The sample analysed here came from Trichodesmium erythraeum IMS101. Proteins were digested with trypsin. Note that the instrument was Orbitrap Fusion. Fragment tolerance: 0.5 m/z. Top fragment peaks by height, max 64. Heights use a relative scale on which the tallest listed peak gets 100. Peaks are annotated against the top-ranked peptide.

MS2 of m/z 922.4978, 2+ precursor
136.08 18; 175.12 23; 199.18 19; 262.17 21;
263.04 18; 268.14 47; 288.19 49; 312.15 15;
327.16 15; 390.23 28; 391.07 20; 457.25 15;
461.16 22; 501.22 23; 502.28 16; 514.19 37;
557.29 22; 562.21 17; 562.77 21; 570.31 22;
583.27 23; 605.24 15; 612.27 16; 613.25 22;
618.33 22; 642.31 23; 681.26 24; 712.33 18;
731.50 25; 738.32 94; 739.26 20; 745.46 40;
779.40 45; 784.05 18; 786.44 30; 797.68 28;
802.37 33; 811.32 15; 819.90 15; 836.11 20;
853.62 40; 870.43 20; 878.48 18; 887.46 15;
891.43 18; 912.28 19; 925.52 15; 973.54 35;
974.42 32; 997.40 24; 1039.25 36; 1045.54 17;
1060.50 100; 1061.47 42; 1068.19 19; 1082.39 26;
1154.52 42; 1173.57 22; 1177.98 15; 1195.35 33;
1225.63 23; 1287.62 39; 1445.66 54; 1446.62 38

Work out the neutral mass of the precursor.
Applying (m/z − 1.00728) × 2 yields 1842.981 Da.

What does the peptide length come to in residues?
Residues: 19.

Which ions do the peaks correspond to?
  175.12 y1
  268.14 b3-H2O
  288.19 y2
  457.25 y4-NH3
  514.19 y5-NH3
  557.29 b6
  618.33 y6
  731.50 y7
  887.46 y18^2
  973.54 y10
  1060.50 y11
  1061.47 y11 iso1
  1173.57 y12
  1287.62 y13
  1445.66 y15
  1446.62 y15 iso1

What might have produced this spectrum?
ATLIGTNLSGANLSGADLR
Estimated probability: 99%